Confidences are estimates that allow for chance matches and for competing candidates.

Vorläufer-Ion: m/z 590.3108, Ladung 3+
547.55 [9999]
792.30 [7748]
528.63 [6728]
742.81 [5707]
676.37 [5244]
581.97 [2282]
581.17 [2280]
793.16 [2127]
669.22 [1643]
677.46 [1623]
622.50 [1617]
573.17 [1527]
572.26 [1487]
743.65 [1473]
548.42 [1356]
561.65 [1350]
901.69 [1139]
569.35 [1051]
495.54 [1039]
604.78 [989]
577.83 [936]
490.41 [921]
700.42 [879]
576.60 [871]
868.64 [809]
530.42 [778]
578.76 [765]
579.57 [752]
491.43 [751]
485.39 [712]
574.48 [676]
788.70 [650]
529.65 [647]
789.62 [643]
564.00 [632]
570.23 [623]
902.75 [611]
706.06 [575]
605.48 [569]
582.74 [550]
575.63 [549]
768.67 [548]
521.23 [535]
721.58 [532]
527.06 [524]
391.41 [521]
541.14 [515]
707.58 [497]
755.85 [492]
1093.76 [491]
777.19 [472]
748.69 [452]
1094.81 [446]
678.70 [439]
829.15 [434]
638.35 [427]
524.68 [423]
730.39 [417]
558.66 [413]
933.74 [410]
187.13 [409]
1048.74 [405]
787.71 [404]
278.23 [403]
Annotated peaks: y3 +YFR (485.39) | y4 +H (622.50) | y5 +V (721.58) | y6 +F (868.64) | y8 +PQ (1093.76) | y8²⁺ (547.55) | y9²⁺ +D (604.78) | y10²⁺ +K (669.22) | y11²⁺ +F (742.81) | y11³⁺ (495.54) | y12²⁺ +V (792.30) | y12³⁺ (528.63) | b6 (676.37) | b8 +PQ (901.69) | b9 +F (1048.74) | b10²⁺ +V (574.48) | y13³⁺ or b5 (561.65) | b6 isotope (677.46) | b8 isotope (902.75)
ID: SVVFKDPQFVHYFR
Probability correct: 99%
Modifications: none; Elemental formula: C86H121N21O20; Monoisotopic mass: 1767.9097 Da; Error: +0.5 ppm; Intensity explained: 58%; Order not fixed by the main ion series: S1-V2, P7-Q8, Y12-R14

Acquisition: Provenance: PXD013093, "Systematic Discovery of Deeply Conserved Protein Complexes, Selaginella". The material is from Selaginella moellendorffii. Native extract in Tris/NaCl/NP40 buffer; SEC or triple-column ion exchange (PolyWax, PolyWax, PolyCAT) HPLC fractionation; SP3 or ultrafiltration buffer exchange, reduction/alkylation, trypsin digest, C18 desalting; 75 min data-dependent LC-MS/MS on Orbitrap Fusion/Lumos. Proteolysis: trypsin. Measured on Orbitrap Fusion Lumos. MS2 resolution: low (0.5 m/z tolerance).